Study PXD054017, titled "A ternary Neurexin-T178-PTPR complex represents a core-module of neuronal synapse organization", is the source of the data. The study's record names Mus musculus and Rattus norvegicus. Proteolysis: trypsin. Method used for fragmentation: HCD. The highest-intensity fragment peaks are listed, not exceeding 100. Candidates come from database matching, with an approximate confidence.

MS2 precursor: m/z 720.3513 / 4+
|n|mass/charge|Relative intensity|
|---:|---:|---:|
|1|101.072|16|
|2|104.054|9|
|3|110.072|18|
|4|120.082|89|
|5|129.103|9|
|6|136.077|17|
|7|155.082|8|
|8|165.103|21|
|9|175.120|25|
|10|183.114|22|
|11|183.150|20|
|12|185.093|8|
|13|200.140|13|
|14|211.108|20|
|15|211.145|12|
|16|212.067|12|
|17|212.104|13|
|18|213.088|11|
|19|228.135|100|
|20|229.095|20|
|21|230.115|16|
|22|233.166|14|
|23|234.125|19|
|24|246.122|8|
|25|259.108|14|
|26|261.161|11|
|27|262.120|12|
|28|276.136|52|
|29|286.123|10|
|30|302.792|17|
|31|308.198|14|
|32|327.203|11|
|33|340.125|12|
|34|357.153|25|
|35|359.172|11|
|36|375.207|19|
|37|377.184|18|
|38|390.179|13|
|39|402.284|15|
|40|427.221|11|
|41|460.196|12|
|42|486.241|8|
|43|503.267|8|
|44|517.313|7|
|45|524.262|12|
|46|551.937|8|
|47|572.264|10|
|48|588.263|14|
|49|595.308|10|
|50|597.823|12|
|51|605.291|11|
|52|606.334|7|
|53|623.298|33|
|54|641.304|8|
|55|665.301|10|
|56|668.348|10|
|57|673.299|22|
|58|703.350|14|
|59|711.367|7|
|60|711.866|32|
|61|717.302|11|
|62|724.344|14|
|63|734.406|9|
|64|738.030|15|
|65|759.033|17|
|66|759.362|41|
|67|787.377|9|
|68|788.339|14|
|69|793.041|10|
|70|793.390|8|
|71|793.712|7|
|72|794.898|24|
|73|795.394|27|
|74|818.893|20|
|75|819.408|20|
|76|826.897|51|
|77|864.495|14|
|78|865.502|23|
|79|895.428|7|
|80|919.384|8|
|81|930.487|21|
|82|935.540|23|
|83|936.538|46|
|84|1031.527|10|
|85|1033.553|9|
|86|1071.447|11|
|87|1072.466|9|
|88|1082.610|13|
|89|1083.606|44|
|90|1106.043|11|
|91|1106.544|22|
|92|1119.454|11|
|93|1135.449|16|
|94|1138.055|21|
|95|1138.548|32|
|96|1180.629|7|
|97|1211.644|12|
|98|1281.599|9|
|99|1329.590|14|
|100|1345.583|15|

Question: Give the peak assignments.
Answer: 175.120 [y1 +R] | 588.263 [y4 +HM[+15.9949]E] | 717.302 [y5 +E] | 788.339 [y6 +A] | 919.384 [y7 +M] | 460.196 [y7²⁺] | 1135.449 [y9 +TD] | 1345.583 [y11 +PI] | 673.299 [y11²⁺] | 826.897 [y14²⁺ +PPI] | 895.428 [y15²⁺ +H] | 1138.055 [y20²⁺] | 759.033 [y20³⁺] | 228.135 [b2 +IN] | 375.207 [b3 +F] | 503.267 [b4 +Q] | 524.262 [y4-CH4SO] | 286.123 [y4-NH3²⁺] | 724.344 [y6-CH4SO] | 1281.599 [y11-CH4SO] | 641.304 [y11-CH4SO²⁺] | 794.898 [y14-CH4SO²⁺] | 1106.043 [y20-CH4SO²⁺] | 211.108 [b2-NH3] | 486.241 [b4-NH3] | 605.291 [b11-NH3²⁺] | 200.140 [a2] | 308.198 [int. PPI] | 359.172 [int. FQT-H2O] | 377.184 [int. FQT] | 390.179 [int. NFQ] | 427.221 [int. PITD] | 623.298 [int. PGMLSH] | 101.072 [Imm-Q] | 104.054 [Imm-M] | 110.072 [Imm-H] | 120.082 [Imm-F] | 759.362 [y20³⁺ isotope] | 795.394 [y14-CH4SO²⁺ isotope] | 1106.544 [y20-CH4SO²⁺ isotope] | 1138.548 [y20²⁺ isotope]

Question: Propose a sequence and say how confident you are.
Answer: INFQTPGMLSHPPIPITDMAEHM[+15.9949]ER
ID confidence: almost certain, 98%

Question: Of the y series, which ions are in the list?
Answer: y1, y4, y5, y6, y7, y9, y11, y14, y15 and y20.

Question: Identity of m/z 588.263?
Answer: At m/z 588.263: y4, corresponding to the last 4 residues (HMER), charge 1+.

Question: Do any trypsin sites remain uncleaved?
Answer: There are none.